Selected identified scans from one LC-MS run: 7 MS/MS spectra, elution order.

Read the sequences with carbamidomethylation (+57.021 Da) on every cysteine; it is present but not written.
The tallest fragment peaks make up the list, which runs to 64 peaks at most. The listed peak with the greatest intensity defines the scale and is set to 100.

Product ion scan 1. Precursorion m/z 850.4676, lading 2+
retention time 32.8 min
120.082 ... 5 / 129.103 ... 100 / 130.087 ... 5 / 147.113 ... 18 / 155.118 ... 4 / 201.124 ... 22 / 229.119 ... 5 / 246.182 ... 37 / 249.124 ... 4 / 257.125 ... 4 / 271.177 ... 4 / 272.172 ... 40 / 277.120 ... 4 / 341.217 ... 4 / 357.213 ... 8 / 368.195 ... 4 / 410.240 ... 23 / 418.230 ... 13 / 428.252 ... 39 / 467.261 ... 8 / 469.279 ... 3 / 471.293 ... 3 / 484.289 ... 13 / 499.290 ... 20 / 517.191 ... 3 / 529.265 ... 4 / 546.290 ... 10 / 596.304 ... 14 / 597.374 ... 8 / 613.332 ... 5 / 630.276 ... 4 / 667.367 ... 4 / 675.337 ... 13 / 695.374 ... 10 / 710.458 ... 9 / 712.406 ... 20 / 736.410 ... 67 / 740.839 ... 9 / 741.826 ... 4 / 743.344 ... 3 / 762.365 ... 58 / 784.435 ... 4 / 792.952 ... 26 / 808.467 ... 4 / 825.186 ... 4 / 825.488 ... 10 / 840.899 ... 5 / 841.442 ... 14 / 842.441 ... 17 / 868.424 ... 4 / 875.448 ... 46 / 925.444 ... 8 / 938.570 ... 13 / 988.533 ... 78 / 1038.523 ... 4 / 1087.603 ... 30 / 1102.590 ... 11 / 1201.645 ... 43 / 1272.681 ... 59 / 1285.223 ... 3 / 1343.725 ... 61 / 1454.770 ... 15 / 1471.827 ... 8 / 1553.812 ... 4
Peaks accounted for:
129.103,y(1)-H2O
988.533,y(9)
736.410,y(14)++
1343.725,y(13)
1272.681,y(12)
762.365,y(7)
875.448,y(8)
1201.645,y(11)
428.252,b(4)
246.182,y(2)
1087.603,y(10)
792.952,y(15)++
410.240,b(4)-H2O
201.124,a(2)
712.406,b(7)
499.290,b(5)
147.113,y(1)
596.304,b(6)-NH3
938.570,b(9)
675.337,y(6)
418.230,y(4)
825.488,b(8)
546.290,y(5)
695.374,b(7)-NH3
1471.827,y(14)
357.213,b(3)
130.087,y(1)-NH3
229.119,b(2)
613.332,b(6)
529.265,y(5)-NH3
271.177,internal-KAA
784.435,y(15)-NH3++
1553.812,b(15)
257.125,internal-AAN
471.293,a(5)
Proposed sequence: DIKAANVLLSEQGDVK
Match probability: 0.99
PTMs: none | Molecular formula: C73H126N20O26 | Precursor error: +3.2 ppm

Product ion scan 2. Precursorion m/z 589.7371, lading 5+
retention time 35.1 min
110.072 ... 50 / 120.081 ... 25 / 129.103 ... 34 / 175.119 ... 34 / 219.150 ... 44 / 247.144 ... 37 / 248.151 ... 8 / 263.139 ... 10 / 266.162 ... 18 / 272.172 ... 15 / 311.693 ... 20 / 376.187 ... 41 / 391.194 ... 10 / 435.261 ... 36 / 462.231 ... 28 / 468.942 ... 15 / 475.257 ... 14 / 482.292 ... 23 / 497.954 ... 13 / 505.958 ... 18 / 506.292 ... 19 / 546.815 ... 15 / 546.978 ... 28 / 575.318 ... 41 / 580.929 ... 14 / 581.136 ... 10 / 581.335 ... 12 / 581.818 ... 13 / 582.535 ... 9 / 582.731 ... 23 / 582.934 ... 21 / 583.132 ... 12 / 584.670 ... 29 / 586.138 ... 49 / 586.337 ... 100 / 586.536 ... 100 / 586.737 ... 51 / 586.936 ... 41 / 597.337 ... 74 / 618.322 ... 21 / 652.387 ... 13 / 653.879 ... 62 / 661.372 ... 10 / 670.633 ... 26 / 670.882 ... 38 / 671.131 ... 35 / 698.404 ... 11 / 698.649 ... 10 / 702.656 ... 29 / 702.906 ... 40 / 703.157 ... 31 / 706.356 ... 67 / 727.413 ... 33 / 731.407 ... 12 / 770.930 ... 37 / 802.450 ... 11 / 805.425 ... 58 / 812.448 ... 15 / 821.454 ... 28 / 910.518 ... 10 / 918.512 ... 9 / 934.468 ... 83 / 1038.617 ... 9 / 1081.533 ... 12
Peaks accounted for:
586.337,parent-NH3^5
586.536,parent-NH3^5 13C
597.337,y(9)++
653.879,y(10)++
586.737,parent-NH3^5 13C2
110.072,H immonium
586.138,parent-H2O^5
586.936,parent-NH3^5 13C3
702.906,b(11)++
770.930,y(12)++
435.261,b(10)+++
175.119,y(1)
727.413,y(11)++
584.670,b(14)+++
821.454,y(13)++
546.978,b(13)+++
120.081,F immonium
482.292,y(7)++
311.693,y(4)++
266.162,b(2)
468.942,b(11)+++
546.815,y(8)++
812.448,y(13)-H2O++
497.954,b(12)+++
652.387,b(10)++
661.372,b(16)+++
918.512,b(15)-NH3++
248.151,b(2)-H2O
Proposed sequence: HKFITRYTKKTSFLTELIDRYKR
Match probability: 0.90
PTMs: none | Molecular formula: C136H218N38O35 | Precursor error: +1.5 ppm | Protein match: Serine/threonine-protein kinase 25 (STK25, O00506) | Protein positions: 267-289

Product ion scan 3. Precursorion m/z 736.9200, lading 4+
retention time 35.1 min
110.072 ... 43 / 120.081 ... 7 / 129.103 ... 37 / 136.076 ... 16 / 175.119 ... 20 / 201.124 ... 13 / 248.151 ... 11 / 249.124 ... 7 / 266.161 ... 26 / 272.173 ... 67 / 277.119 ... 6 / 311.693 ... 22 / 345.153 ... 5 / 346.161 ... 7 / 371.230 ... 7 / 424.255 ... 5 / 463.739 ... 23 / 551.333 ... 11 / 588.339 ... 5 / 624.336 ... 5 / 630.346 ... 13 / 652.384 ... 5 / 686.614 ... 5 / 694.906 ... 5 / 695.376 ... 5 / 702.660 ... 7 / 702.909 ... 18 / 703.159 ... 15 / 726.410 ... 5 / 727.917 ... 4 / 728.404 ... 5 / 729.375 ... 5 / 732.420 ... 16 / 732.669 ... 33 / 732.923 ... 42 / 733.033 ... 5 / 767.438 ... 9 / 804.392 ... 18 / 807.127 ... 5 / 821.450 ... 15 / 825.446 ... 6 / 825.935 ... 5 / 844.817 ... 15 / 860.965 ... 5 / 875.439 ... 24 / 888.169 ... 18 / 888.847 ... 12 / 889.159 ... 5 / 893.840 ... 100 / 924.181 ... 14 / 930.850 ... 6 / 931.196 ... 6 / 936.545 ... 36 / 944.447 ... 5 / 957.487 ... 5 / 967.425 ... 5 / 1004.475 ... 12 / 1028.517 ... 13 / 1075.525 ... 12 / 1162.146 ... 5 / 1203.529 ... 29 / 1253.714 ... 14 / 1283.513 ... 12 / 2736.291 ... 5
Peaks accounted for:
893.840,y(21)+++
110.072,H immonium
732.923,parent-NH3++++ 13C
936.545,y(22)+++
732.669,parent-NH3++++
266.161,b(2)
311.693,y(4)++
175.119,y(1)
702.909,b(11)++
136.076,Y immonium
732.420,parent-H2O++++
844.817,y(20)+++
821.450,y(13)++
924.181,b(22)+++
248.151,b(2)-H2O
120.081,F immonium
1162.146,b(19)++
652.384,b(10)++
807.127,y(19)+++
588.339,b(9)++
Proposed sequence: HKFITRYTKKTSFLTELIDRYKR
Match probability: 0.90
PTMs: none | Molecular formula: C136H218N38O35 | Precursor error: +2.1 ppm | Protein match: Serine/threonine-protein kinase 25 (STK25, O00506) | Protein positions: 267-289

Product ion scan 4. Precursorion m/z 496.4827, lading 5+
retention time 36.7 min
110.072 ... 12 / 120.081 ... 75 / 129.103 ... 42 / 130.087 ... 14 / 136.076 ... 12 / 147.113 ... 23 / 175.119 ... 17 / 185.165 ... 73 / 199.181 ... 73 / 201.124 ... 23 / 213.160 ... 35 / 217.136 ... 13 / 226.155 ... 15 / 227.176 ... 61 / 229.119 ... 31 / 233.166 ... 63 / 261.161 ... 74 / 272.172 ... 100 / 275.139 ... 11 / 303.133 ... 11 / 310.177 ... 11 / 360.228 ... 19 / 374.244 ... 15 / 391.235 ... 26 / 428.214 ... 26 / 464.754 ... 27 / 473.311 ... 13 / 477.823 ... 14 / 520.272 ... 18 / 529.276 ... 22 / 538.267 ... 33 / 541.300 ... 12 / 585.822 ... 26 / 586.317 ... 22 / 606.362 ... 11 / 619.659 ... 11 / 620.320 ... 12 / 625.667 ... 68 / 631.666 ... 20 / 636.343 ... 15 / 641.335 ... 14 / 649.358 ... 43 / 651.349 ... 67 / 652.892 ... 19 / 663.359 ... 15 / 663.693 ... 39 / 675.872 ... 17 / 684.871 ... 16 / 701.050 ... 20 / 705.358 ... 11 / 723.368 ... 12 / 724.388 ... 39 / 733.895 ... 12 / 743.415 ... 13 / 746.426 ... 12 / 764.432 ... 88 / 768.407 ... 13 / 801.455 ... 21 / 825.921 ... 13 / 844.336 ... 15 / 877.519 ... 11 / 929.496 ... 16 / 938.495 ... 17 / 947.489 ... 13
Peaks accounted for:
120.081,F immonium
185.165,a(2)
129.103,y(1)-H2O
724.388,y(13)-H2O++
213.160,b(2)
464.754,y(8)++
391.235,y(3)
585.822,y(10)++
428.214,internal-PKN(deam)S
147.113,y(1)
529.276,y(9)++
631.666,y(17)+++
360.228,b(3)
520.272,y(9)-H2O++
675.872,y(12)-H2O++
938.495,y(17)-NH3++
684.871,y(12)++
374.244,internal-LFL
636.343,y(11)++
130.087,y(1)-NH3
743.415,y(6)
473.311,b(4)
768.407,y(14)-NH3++
825.921,y(15)-NH3++
110.072,H immonium
310.177,y(8)+++
606.362,y(5)
Proposed sequence: VLFLIPKN(deam)SPPTLEGQHSKPFK
Match probability: 0.90
Alternative assignments: VLFLIPKNSPPTLEGQHSKPFK via the M+1 peak - 0.10
A deamidated peptide is hard to tell from a heavier isotope of the unmodified one.
PTMs: deamidation on N8 | Molecular formula: C117H184N28O31 | Precursor error: +3.6 ppm | Protein match: Serine/threonine-protein kinase 25 (STK25, O00506) | Protein positions: 223-244

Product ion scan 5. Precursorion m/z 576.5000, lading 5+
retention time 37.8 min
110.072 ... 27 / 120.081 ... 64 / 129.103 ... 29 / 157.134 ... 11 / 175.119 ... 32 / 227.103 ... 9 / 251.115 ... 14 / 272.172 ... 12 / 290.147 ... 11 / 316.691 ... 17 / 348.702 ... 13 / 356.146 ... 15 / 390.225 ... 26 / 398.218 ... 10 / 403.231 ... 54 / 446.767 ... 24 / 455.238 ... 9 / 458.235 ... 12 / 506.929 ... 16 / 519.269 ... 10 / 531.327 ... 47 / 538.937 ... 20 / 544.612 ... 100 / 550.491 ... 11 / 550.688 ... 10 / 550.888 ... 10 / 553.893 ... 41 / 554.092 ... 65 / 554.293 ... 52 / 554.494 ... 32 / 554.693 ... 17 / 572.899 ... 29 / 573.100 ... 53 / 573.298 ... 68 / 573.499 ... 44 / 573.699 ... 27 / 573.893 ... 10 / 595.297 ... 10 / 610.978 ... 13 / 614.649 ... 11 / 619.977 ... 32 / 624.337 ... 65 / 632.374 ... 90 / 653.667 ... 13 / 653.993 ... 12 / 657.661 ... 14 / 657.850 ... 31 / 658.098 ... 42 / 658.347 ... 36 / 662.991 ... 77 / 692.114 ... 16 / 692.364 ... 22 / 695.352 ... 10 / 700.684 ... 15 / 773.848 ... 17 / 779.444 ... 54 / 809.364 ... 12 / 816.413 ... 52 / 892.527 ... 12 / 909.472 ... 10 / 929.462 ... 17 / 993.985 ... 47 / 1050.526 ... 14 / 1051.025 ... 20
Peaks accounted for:
544.612,b(14)+++
632.374,y(5)
662.991,b(17)+++
573.298,parent-NH3^5 13C
554.092,y(23)^5 13C
624.337,y(10)++
120.081,F immonium
403.231,y(3)
779.444,y(6)
573.100,parent-NH3^5
554.293,y(23)^5 13C2
816.413,b(14)++
531.327,y(4)
993.985,b(17)++
573.499,parent-NH3^5 13C2
553.893,y(23)^5
619.977,b(16)+++
554.494,y(23)^5 13C3
175.119,y(1)
572.899,parent-H2O^5
573.699,parent-NH3^5 13C3
110.072,H immonium
390.225,y(6)++
446.767,y(7)++
1051.025,b(18)++ 13C
316.691,y(5)++
929.462,b(16)++
356.146,internal-PEE
700.684,b(18)+++
251.115,b(2)
1050.526,b(18)++
458.235,internal-SRVD
892.527,y(7)
290.147,y(2)
398.218,b(7)++
519.269,b(9)++
909.472,b(8)
695.352,y(17)+++
455.238,b(8)++
227.103,internal-PE
Proposed sequence: (ac)-AHLRGFANQHSRVDPEELFTKLDR
Match probability: 0.99
PTMs: acetylation on the N-terminus | Molecular formula: C126H196N40O38 | Precursor error: +0.1 ppm | Protein match: Serine/threonine-protein kinase 25 (STK25, O00506) | Protein positions: 2-25

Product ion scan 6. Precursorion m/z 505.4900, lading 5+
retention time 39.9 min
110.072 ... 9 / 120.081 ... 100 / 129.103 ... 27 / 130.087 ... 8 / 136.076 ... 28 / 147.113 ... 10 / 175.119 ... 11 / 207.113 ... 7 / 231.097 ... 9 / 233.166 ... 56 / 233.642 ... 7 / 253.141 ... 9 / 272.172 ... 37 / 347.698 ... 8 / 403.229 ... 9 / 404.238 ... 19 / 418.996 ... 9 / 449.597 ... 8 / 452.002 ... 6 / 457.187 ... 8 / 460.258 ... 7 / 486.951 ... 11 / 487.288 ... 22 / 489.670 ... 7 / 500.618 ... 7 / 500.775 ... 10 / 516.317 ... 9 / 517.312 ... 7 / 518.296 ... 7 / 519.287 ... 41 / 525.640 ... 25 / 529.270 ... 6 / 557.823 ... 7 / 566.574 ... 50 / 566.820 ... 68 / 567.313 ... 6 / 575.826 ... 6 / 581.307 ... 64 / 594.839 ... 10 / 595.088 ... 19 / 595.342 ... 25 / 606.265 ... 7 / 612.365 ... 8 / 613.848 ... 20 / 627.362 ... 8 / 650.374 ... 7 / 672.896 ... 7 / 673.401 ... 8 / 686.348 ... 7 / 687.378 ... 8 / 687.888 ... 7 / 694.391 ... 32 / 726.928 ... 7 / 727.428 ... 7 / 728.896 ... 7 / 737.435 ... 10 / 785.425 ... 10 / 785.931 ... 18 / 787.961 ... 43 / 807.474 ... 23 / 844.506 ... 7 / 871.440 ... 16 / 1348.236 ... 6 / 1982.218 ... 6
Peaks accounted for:
120.081,F immonium
566.820,y(9)-H2O++
581.307,y(4)
233.166,a(2)
519.287,y(8)++
694.391,y(5)
136.076,Y immonium
129.103,y(1)-H2O
807.474,y(6)
613.848,b(10)++
404.238,y(6)++
785.931,b(13)-NH3++
147.113,y(1)
231.097,internal-TE
347.698,y(5)++
130.087,y(1)-NH3
687.378,b(11)++
233.642,y(3)++
575.826,y(9)++
567.313,y(9)-NH3++
Proposed sequence: FITRYTKKTSFLTELIDRYK
Match probability: 0.90
PTMs: none | Molecular formula: C118H187N29O32 | Precursor error: +9.5 ppm | Protein match: Serine/threonine-protein kinase 25 (STK25, O00506) | Protein positions: 269-288

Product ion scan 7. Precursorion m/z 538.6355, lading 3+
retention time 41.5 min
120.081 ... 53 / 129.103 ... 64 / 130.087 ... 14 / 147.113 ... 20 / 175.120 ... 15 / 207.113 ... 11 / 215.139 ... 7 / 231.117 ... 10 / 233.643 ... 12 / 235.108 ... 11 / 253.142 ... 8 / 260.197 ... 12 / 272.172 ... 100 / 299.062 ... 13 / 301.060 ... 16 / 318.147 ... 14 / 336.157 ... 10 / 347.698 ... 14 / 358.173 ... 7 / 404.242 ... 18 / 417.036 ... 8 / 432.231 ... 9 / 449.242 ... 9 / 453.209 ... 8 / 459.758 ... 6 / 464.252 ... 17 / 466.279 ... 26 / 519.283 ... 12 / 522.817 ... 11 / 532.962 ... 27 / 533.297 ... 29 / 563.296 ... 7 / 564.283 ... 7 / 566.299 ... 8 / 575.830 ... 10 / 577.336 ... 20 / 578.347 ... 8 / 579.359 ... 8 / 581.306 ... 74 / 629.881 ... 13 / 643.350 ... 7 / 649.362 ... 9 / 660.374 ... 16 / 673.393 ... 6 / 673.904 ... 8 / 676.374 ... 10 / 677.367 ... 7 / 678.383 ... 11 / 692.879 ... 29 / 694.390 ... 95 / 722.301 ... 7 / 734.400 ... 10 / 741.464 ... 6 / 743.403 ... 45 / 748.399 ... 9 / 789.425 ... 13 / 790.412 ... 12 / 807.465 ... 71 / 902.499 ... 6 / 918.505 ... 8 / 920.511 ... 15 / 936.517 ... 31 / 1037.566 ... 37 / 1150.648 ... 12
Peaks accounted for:
694.390,y(5)
581.306,y(4)
129.103,y(1)-H2O
120.081,F immonium
743.403,y(12)++
1037.566,y(8)
936.517,y(7)
533.297,parent-NH3+++ 13C
692.879,y(11)++
532.962,parent-NH3+++
466.279,y(3)
147.113,y(1)
577.336,b(5)
404.242,y(6)++
464.252,b(4)
660.374,b(6)-H2O
920.511,b(8)
318.147,internal-TSF-H2O
347.698,y(5)++
130.087,y(1)-NH3
519.283,y(8)++
233.643,y(3)++
1150.648,y(9)
678.383,b(6)
207.113,internal-SF-CO
235.108,internal-SF
336.157,internal-TSF
676.374,y(5)-H2O
575.830,y(9)++
734.400,b(12)++
649.362,y(10)++
449.242,internal-TSFL
918.505,y(7)-H2O
566.299,b(10)-NH3++
564.283,y(4)-NH3
677.367,y(5)-NH3
215.139,internal-LT
563.296,y(4)-H2O
459.758,y(7)-H2O++
902.499,b(8)-H2O
Proposed sequence: KTSFLTELIDRYK
Match probability: 0.99
PTMs: none | Molecular formula: C74H120N18O22 | Precursor error: +1.4 ppm | Protein match: Serine/threonine-protein kinase 25 (STK25, O00506) | Protein positions: 276-288

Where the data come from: Organism of origin: Homo sapiens. The peptides come from proteins digested with trypsin. The data were collected using HCD fragmentation.